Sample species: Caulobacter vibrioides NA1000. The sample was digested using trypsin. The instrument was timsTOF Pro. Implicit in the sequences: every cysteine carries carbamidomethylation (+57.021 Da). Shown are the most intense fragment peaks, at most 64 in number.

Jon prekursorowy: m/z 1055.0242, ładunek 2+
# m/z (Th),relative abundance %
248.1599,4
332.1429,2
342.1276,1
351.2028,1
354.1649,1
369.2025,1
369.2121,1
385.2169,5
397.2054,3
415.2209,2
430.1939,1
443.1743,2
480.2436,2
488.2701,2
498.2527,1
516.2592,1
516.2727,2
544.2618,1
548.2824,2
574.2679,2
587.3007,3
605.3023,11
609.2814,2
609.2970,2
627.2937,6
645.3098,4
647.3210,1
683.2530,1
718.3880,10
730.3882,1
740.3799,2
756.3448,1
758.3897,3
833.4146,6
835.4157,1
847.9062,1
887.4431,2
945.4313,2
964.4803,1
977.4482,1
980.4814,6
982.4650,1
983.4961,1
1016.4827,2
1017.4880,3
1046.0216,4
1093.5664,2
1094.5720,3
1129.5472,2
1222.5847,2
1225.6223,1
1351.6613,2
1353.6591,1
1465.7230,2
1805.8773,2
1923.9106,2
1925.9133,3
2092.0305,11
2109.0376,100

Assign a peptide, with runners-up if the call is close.
ALTETELEELFDLGYHTK
Confidence: high, 99%

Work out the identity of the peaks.
2109.0376: parent, 605.3023: y5, 718.3880: y6, 980.4814: y8, 833.4146: y7, 627.2937: b6-18, 385.2169: y3, 645.3098: b6, 1046.0216: parent-18^2, 248.1599: y2, 397.2054: b4-18, 758.3897: b7, 587.3007: y5-18, 1129.5472: b10, 548.2824: y4, 1093.5664: y9, 1351.6613: y11, 516.2727: b5, 887.4431: b8, 1805.8773: y15-18, 740.3799: b7-18, 332.1429: int TET, 1016.4827: b9, 415.2209: b4, 488.2701: a5, 847.9062: y14^2, 498.2527: b5-18

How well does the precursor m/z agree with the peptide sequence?
Calculation gives m/z 1055.0230, hence an error of +1.2 ppm.

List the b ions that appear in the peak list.
b4, b5, b6, b7, b8, b9 and b10.

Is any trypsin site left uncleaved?
Missed sites: 0.

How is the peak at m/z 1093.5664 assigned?
That's y9 at m/z 1093.5664, in other words the last 9 residues (LFDLGYHTK), charge 1+.